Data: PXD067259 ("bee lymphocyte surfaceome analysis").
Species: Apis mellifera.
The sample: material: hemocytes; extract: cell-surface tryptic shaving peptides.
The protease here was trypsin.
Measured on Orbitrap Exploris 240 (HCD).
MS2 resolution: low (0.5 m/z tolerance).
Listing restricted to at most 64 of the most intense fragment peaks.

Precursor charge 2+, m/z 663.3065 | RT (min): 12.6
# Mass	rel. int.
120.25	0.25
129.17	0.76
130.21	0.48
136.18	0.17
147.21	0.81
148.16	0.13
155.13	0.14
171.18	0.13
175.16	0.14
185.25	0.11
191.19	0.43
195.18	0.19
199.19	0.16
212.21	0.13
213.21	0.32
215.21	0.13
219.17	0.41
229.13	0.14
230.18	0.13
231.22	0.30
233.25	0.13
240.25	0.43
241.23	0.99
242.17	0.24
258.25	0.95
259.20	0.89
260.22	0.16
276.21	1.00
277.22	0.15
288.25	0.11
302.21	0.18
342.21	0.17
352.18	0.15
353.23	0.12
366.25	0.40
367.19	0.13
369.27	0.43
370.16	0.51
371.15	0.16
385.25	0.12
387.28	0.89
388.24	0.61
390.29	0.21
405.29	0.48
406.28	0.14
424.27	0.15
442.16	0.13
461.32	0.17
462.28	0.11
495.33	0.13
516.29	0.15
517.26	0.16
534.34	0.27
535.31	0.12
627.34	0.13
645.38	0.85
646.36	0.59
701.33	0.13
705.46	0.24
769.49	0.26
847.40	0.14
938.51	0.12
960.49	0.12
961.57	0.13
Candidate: M(+15.99)AFIEQEANEK (confident)
PTMs: oxidation on M1 | Molecular formula: C56H88N14O21S | Backbone bonds with an ion: 6 of 10 | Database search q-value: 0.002 | Protein: V-type proton ATPase subunit E (LOC552720, A0A7M7R8S2) | Protein positions: 16-26 | Species: Apis mellifera | Observed mass: 1324.598 Da
Ion assignments: y1+ 147.21 | y2+ 276.21 | y3+ 390.29 | y7++ 424.27 | y8+ 960.49 | b2+ 219.17 | b3+ 366.25 | y1-H2O+ 129.17 | a2+ 191.19 | y4+ or b4-H2O+ 461.32 | y7+ or b7-H2O+ 847.40 | b3+ isotope 367.19